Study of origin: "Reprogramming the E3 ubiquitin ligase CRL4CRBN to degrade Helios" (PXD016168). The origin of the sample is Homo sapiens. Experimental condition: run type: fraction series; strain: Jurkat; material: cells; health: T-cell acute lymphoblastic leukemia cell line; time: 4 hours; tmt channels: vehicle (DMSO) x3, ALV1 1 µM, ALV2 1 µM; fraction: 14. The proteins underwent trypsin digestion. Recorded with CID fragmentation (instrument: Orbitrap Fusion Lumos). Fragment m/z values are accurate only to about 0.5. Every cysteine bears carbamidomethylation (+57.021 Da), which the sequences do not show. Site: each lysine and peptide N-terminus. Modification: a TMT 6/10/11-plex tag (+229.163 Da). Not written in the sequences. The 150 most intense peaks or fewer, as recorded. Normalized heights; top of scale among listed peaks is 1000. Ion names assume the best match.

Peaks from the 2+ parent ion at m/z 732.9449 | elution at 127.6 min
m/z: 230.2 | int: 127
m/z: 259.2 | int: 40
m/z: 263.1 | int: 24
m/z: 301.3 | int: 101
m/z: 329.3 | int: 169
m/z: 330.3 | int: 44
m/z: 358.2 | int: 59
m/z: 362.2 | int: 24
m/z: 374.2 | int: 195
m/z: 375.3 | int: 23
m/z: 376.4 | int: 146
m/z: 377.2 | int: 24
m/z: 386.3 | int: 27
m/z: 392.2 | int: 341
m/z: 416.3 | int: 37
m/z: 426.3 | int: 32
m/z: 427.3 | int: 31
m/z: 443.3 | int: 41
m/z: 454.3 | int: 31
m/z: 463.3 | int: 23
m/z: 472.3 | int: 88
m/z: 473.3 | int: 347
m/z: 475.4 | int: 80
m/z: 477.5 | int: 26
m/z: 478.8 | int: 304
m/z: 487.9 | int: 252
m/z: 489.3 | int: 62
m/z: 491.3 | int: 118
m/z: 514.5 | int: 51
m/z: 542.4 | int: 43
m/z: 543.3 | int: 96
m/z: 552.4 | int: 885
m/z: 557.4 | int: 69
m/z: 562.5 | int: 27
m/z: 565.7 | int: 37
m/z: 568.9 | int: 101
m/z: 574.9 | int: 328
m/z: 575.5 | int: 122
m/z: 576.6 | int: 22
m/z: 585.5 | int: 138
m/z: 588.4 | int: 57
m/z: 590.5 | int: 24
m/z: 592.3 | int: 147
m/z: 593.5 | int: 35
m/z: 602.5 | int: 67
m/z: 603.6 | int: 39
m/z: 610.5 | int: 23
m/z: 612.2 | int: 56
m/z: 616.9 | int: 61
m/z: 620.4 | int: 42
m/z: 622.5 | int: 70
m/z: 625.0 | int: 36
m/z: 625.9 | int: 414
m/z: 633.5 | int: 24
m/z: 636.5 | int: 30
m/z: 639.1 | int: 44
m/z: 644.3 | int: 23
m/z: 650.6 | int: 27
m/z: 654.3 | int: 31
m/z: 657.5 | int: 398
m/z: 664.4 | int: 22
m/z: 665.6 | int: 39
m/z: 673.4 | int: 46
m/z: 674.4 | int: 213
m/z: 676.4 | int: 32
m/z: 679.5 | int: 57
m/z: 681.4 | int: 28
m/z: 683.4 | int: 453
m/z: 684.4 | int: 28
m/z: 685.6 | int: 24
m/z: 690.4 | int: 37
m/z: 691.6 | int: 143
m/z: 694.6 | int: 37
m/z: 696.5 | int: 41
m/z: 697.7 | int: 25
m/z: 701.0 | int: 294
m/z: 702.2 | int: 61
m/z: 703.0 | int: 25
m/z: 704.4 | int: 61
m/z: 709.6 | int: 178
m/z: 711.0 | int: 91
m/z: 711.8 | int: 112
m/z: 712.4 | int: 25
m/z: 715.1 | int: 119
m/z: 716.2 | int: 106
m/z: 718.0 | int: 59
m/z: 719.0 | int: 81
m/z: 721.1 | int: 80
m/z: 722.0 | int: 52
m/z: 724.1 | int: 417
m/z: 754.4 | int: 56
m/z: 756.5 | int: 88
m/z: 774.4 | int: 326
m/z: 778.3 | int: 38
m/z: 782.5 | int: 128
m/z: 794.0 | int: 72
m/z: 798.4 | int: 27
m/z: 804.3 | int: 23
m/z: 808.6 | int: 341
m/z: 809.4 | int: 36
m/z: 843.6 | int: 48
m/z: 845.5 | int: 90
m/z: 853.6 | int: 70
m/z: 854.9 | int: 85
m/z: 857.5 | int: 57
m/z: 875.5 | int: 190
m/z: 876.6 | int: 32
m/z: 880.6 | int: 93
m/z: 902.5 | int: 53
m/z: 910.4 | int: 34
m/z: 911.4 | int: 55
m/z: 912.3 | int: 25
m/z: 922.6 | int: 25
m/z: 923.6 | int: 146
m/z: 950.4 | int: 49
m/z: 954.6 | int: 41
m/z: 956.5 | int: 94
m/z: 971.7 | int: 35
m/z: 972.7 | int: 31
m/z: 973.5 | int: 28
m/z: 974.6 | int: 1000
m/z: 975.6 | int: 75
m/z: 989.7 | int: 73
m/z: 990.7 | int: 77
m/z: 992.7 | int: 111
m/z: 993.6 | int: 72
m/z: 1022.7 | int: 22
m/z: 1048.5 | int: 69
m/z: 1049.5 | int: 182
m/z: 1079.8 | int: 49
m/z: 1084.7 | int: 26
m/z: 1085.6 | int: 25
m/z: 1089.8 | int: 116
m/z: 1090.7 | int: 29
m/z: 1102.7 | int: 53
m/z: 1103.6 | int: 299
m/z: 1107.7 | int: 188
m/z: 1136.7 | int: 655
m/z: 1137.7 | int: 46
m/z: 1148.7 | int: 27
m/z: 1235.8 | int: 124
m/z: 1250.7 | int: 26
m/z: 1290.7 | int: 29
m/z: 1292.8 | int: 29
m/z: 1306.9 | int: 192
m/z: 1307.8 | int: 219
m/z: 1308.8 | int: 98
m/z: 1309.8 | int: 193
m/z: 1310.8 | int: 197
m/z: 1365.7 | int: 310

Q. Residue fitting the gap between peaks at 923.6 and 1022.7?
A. A residue mass of 99.1, that of valine (V), matches the observed gap of 99.1.

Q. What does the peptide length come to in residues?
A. Peptide length = 10 residues.

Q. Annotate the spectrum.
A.
y1 376.4
y2 475.4
y3 622.5
y4 709.6
y5 808.6
y6 923.6
y7 1022.7
y8 1079.8
y9 1136.7
y9^2 568.9
b1 329.3
b2 386.3
b3 443.3
b4 542.4
b5 657.5
b6 756.5
b7 843.6
b8 990.7
b9 1089.8
y4-H2O 691.6
a1 301.3
a4 514.5
parent-H2O^2 724.1
y1 iso1 377.2
b9 iso1 1090.7
y9 iso1 1137.7

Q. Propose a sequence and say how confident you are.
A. VGGVDVSFVK (secure, 99%)

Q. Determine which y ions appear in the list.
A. y1, y2, y3, y4, y5, y6, y7, y8 and y9.

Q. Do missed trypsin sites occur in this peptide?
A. It has none.

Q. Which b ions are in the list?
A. b1, b2, b3, b4, b5, b6, b7, b8 and b9.